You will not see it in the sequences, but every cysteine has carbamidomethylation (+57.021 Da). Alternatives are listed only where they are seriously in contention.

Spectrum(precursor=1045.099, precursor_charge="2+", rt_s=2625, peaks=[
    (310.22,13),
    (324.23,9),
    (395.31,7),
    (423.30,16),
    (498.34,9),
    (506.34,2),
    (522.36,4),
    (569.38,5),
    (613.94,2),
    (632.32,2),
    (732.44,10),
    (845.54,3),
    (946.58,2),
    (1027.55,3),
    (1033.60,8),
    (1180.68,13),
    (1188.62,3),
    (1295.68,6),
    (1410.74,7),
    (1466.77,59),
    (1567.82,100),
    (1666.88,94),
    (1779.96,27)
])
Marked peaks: y4 = 498.34 | y5 +A = 569.38 | y6 +Y = 732.44 | y7 +L = 845.54 | y8 +T = 946.58 | y9 +S = 1033.60 | y10 +F = 1180.68 | y11 +D = 1295.68 | y13 +GN = 1466.77 | y14 +T = 1567.82 | y15 +V = 1666.88 | y16 +I = 1779.96 | b3 +VPL = 310.22 | b4 +I = 423.30 | b5 +V = 522.36 | PLI internal = 324.23
Candidate sequences:
  VPLIVTGNDFSTLYAPLIR | 99%
Mods: none | Chemical formula: C98H157N23O27 | Calculated mass: 2088.1619 Da | Matched intensity: 94% | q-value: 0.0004 | Order not shown by the fragments: V1-L3, G7-N8, P16-R19

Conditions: Species of origin: Arabidopsis thaliana. Protein cleavage by trypsin. Data were collected on Q Exactive.